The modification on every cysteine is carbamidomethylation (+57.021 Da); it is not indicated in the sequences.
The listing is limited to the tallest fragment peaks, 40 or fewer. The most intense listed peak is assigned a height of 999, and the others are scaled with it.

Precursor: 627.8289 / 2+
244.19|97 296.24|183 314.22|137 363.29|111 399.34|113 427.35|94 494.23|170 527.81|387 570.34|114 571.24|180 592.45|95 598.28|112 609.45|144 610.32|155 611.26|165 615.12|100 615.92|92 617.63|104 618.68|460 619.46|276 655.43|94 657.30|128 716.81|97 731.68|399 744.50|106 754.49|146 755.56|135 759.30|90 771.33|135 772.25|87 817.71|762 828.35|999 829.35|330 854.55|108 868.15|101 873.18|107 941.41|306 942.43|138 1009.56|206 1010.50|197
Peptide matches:
1) ISLLGNYMTSR (almost certain)
Modifications: none
Monoisotopic mass: 1253.6438 Da
Backbone bonds with an ion: 8 of 10
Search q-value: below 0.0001
Order not shown by the fragments: T9-R11
Annotation:
y3	363.29
y4	494.23
y5	657.30
y6	771.33
y7	828.35
y8	941.41
y9^2+	527.81
y10^2+	571.24
b3	314.22
b4	427.35
b6	598.28
b3-H2O	296.24
a4	399.34
a6	570.34
parent-H2O^2+	618.68
y6 isotope	772.25
y7 isotope	829.35
y8 isotope	942.43

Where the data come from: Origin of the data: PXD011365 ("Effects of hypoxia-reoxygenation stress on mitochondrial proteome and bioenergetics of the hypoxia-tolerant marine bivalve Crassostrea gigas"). Biological source: Magallana gigas. The sample: material: gill mitochondria; extract: phosphoprotein-enriched mitochondrial proteins. Proteins were subjected to digestion with trypsin. Low-resolution MS/MS; allow 0.5 m/z on fragment masses.